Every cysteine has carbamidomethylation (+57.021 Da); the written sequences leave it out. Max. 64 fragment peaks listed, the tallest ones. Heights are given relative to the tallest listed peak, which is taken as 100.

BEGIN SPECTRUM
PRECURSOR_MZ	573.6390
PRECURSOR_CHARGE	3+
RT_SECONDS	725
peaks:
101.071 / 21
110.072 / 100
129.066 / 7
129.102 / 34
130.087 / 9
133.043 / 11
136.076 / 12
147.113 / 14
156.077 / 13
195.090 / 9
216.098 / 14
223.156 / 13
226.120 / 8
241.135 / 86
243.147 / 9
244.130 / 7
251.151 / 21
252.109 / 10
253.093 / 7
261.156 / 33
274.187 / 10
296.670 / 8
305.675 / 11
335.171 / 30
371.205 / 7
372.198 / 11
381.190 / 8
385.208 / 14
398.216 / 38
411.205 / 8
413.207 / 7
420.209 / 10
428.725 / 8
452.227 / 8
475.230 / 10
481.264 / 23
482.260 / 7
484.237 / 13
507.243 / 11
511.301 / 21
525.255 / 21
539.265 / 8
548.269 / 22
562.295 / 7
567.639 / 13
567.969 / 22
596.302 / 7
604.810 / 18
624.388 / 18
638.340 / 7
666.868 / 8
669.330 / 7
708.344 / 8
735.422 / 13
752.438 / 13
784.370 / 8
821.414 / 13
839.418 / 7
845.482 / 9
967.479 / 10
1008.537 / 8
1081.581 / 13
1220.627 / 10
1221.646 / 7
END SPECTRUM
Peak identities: 101.071: Q immonium | 110.072: H immonium | 129.102: y1-H2O | 130.087: y1-NH3 | 147.113: y1 | 216.098: b2 | 223.156: internal-LH-CO | 243.147: y2-H2O | 244.130: y2-NH3 | 251.151: internal-LH | 252.109: internal-HN | 261.156: y2 | 372.198: b3 | 381.190: y3-NH3 | 398.216: y3 | 411.205: b8-H2O(2+) | 420.209: b8(2+) | 475.230: b9-H2O(2+) | 484.237: b9(2+) | 507.243: b4-H2O | 511.301: y4 | 525.255: b4 | 539.265: b10-H2O(2+) | 548.269: b10(2+) | 567.639: p-H2O(3+) | 567.969: p-NH3(3+) | 596.302: b11-NH3(2+) | 604.810: b11(2+) | 624.388: y5 | 638.340: b5 | 735.422: y6-NH3 | 752.438: y6 | 821.414: b8-H2O | 839.418: b8 | 967.479: b9 | 1081.581: y10
Peptide: SQRH[+15.9949]LGGSQQLLHNK
Match probability: 0.90
Modified residues: oxidation on H4; Calculated mass: 1717.8972 Da; Precursor error: -1.2 ppm; Share of listed intensity explained: 63%; Cleavages seen: 11 of 14; Precursor neutral mass: 1717.895 Da

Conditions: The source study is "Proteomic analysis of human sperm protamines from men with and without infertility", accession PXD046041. Sampled organism(s): Homo sapiens. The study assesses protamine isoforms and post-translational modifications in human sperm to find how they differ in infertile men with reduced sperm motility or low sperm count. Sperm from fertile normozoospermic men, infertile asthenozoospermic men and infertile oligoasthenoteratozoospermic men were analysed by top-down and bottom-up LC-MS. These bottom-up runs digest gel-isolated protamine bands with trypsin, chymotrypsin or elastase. Sample details: material: sperm; extract: acid-extracted protamines, gel bands of protamine 1 and 2. Proteolysis: trypsin. Instrument = Orbitrap Fusion Lumos.